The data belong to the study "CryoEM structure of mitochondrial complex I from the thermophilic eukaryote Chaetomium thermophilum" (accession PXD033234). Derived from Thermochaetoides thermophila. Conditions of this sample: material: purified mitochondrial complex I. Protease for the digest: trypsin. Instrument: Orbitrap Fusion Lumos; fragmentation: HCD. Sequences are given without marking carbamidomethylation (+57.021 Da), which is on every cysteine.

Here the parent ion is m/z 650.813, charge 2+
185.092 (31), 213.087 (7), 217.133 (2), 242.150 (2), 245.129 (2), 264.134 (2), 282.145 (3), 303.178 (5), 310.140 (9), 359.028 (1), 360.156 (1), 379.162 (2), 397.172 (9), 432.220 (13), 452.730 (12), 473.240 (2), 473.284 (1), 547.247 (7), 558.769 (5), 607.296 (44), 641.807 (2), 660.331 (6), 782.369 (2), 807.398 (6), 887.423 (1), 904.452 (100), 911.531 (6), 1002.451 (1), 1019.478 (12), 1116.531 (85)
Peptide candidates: {"SPPDPFIDEGAR": "99%"}
Calculated monoisotopic mass: 1299.6095 Da; Backbone bonds with an ion: 9 of 11; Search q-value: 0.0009; Taxon: Chaetomium thermophilum; Precursor neutral mass: 1299.611 Da; Peptide ends: one end was not made by the enzyme; Residues whose order the peaks leave open: G10-R12
What each peak is: b2 at 185.092 | internal PD at 213.087 | internal PF-CO at 217.133 | internal PF at 245.129 | b3-H2O at 264.134 | b3 at 282.145 | y3 at 303.178 | internal PPD at 310.140 | internal DPF at 360.156 | b4-H2O at 379.162 | b4 at 397.172 | y4 at 432.220 | y8++ at 452.730 | internal DPFI at 473.240 | y5 at 547.247 | y10++ at 558.769 | y11++ at 607.296 | precursor-H2O++ at 641.807 | y6 at 660.331 | y7 at 807.398 | y8-NH3 at 887.423 | y8 at 904.452 | y9-NH3 at 1002.451 | y9 at 1019.478 | y10 at 1116.531